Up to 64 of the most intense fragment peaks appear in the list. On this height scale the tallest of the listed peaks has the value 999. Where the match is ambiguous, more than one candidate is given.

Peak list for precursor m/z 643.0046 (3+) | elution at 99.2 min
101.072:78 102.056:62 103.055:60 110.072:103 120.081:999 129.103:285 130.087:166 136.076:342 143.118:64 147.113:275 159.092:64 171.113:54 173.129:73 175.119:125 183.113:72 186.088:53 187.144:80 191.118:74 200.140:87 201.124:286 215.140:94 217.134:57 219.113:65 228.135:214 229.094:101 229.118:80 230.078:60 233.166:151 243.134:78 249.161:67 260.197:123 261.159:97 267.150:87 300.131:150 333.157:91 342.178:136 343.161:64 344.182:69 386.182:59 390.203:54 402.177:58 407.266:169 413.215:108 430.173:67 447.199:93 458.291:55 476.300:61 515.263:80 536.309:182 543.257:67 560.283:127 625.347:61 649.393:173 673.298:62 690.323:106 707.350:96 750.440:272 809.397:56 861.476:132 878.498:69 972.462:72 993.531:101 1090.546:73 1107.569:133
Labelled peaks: 147.113 is y1 +K, 260.197 is y2 +L, 407.266 is y3 +F, 536.309 is y4 +E, 649.393 is y5 +L, 750.440 is y6 +T, 878.498 is y7 +Q, 993.531 is y8 +D, 1107.569 is y9 +N, 228.135 is b2 +IN, 342.178 is b3 +N, 413.215 is b4 +A, 560.283 is b5 +F, 707.350 is b6 +F, 129.103 is y1-H2O, 130.087 is y1-NH3, 861.476 is y7-NH3, 1090.546 is y9-NH3, 543.257 is b5-NH3, 690.323 is b6-NH3, 200.140 is a2, 186.088 is int(NA), 187.144 is int(TL-CO), 191.118 is int(AF-CO), 215.140 is int(TL), 219.113 is int(AF), 229.094 is int(NN), 230.078 is int(ND), 233.166 is int(FL-CO), 243.134 is int(LE), 261.159 is int(FL), 300.131 is int(NNA), 333.157 is int(NAF), 343.161 is int(LND), 344.182 is int(TLE), 390.203 is int(LEF), 447.199 is int(NNAF), 101.072 is immonium Q, 102.056 is immonium E, 120.081 is immonium F
Top candidate: INNAFFLNDQTLEFLK
ID confidence: very strong
Mods: none; Elemental formula: C90H135N21O26; Matched intensity: 72%; Taxon: Homo sapiens; Precursor neutral mass: 1925.992 Da

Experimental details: Organism of origin: Homo sapiens. Sample details: material: kidney tissue; method: LC-MS/MS, Q Exactive HF. Protein cleavage by trypsin. Method used for fragmentation: HCD.